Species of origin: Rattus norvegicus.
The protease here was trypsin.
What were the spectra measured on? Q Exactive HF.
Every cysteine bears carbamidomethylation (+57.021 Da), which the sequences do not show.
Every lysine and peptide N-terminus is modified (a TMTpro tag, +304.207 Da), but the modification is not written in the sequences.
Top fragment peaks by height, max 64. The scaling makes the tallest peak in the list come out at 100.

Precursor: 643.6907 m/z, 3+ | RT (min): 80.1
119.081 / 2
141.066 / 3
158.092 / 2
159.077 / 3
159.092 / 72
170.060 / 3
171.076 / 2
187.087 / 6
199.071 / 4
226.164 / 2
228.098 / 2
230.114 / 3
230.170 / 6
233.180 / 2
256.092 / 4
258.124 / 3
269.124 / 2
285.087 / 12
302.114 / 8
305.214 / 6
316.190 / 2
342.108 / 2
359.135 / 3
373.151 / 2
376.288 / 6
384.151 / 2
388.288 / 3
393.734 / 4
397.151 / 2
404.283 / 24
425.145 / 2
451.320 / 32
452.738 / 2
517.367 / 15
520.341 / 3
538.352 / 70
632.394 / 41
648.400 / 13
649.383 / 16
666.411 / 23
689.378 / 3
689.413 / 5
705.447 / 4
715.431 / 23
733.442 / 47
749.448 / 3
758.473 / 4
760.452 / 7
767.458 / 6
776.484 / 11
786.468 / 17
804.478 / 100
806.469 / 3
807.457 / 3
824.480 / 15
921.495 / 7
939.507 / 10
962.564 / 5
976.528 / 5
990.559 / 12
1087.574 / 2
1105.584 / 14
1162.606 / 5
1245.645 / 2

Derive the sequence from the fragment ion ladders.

Given a precursor m/z of 643.6907 and a charge of 3+, the neutral mass equals 1928.050 Da.

We read the y series from the C-terminus, starting from water plus a proton (19.018):
y1 451.320: +432.302 = K(+304.21)
y2 538.352: +87.032 = S
y3 666.411: +128.059 = Q
y4 767.458: +101.047 = T
y5 824.480: +57.022 = G
y6 939.507: +115.027 = D
Interval from the last y ion to the full peptide (MH+): 989.55 = unidentified residues

Take a proton (1.007) as the start and read the b series from the N-terminus:
b1 404.283: +403.276 = V with the terminal +304.21
b2 517.367: +113.084 = L/I
b3 632.394: +115.027 = D
b4 733.442: +101.048 = T
b5 804.478: +71.036 = A
b6 990.559: +186.081 = W
b7 1105.584: +115.025 = D
b8 1162.606: +57.022 = G

With a calculated mass of 1928.050 Da, VLDTAWDGTQSK is the matched peptide. The ladders do not distinguish L from I.

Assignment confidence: 0.99
Identified fragments:
internal GT-H2O	141.07
internal GT	159.08
W immonium	159.09
y1^2	226.16
internal TQ	230.11
internal AW	258.12
internal WD	302.11
cleaved tag	305.21
internal WDG	359.14
internal AWD	373.15
a1	376.29
b1	404.28
y1	451.32
b2	517.37
y2-H2O	520.34
y2	538.35
b3	632.39
y3-H2O	648.40
y3-NH3	649.38
y3	666.41
a4	705.45
b4-H2O	715.43
b4	733.44
y4-H2O	749.45
y4	767.46
a5	776.48
b5-H2O	786.47
b5	804.48
y5-H2O	806.47
y5-NH3	807.46
y5	824.48
y6-H2O	921.50
y6	939.51
a6	962.56
b6	990.56
b7-H2O	1087.57
b7	1105.58
b8	1162.61
b9-H2O	1245.65